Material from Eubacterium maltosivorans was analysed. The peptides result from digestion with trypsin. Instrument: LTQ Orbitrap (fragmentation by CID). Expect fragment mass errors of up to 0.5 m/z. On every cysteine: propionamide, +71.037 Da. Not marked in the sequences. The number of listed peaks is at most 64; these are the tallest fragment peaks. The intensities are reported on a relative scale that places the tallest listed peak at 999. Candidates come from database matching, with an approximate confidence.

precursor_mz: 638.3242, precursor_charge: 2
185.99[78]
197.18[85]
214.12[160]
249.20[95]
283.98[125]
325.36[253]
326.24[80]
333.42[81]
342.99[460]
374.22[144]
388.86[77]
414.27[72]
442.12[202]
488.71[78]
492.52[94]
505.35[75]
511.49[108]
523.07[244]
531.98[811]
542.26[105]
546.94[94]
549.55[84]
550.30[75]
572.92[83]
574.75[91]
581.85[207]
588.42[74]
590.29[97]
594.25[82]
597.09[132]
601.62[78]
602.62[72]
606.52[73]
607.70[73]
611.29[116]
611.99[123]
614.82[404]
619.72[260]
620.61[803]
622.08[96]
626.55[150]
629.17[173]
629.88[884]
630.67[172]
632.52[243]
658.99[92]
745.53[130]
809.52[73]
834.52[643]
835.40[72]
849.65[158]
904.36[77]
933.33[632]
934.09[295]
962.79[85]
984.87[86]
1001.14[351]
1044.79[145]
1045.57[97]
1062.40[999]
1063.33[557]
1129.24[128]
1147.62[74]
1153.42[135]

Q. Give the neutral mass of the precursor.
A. M = (m/z − 1.00728) × 2 = 1274.634 Da.

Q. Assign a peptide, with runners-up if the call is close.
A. NVEVSDEEVKK (prob. 99%)

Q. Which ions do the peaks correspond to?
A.
y3	374.22
y7	834.52
y8	933.33
y9	1062.40
y9 2+	531.98
b2	214.12
b3	342.99
b4	442.12
b9	1001.14
b10	1129.24
b2-NH3	197.18
a2	185.99
a4	414.27
p-H2O 2+	629.17
y7 isotope	835.40
y9 isotope	1063.33

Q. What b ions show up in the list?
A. b2, b3, b4, b9 and b10.

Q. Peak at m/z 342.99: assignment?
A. For m/z 342.99, the assignment is b3: the first 3 residues (NVE), charge 1+.